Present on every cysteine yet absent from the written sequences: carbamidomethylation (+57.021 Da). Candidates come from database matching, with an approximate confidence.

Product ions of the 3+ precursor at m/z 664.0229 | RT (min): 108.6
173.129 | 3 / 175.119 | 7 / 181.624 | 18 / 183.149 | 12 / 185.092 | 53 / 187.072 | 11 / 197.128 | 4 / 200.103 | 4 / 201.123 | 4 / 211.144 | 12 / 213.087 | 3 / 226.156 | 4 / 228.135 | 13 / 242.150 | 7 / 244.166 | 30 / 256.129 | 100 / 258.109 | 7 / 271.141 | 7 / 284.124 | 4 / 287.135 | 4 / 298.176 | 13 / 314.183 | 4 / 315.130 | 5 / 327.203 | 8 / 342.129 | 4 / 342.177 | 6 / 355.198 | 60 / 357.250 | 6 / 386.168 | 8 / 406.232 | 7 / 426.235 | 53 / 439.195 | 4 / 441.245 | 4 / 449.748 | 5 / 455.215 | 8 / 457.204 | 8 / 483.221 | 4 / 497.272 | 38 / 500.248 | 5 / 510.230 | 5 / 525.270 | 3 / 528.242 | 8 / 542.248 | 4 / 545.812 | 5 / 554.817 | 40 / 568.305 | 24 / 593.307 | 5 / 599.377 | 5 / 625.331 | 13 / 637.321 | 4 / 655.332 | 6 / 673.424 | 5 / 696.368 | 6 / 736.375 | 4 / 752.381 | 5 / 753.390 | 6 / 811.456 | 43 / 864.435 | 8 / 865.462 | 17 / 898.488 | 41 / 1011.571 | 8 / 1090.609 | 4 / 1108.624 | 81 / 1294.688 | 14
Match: [+42.0106]-AAAVAAAGAGEPLSPDELLPK
Conf.: almost certain, 99%
Mods: acetylation on the N-terminus
Elemental formula: C88H144N22O30
Monoisotopic mass: 1989.0419 Da
Explained intensity: 84%
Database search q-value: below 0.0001
Precursor neutral mass: 1989.047 Da
Residues whose order the peaks leave open: A1-A2, P15-D16, E17-L18, P20-K21
Peak labels:
244.166	y2+
357.250	y3+
599.377	y5+
811.456	y7+
406.232	y7++
898.488	y8+
449.748	y8++
1011.571	y9+
1108.624	y10+
554.817	y10++
1294.688	y12+
185.092	b2+
256.129	b3+
355.198	b4+
426.235	b5+
497.272	b6+
568.305	b7+
625.331	b8+
696.368	b9+
753.390	b10+
226.156	y2-H2O+
1090.609	y10-H2O+
545.812	y10-H2O++
228.135	a3+
327.203	a4+
173.129	int LS-CO
183.149	int PL-CO
187.072	int GE
200.103	int AAG
201.123	int LS
211.144	int PL
213.087	int PD
242.150	int AAV
258.109	int AGE
271.141	int AAAG
284.124	int GEP
298.176	int PLS
315.130	int GAGE
342.129	int PDE
455.215	int PDEL

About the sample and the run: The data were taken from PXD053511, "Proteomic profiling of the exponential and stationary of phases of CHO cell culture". The sample originates from Cricetulus griseus. Sample conditions: strain: CHO-K1GS (non-antibody producing); material: cell pellet; medium: CD FortiCHO with 4 mM L-glutamine; treatment: cycloheximide before harvest; dose: 100 µg/ml for 5 min; time: 96 h (exponential phase). The protease here was trypsin. The peptide ions were fragmented by HCD; the mass spectrometer was Orbitrap Eclipse.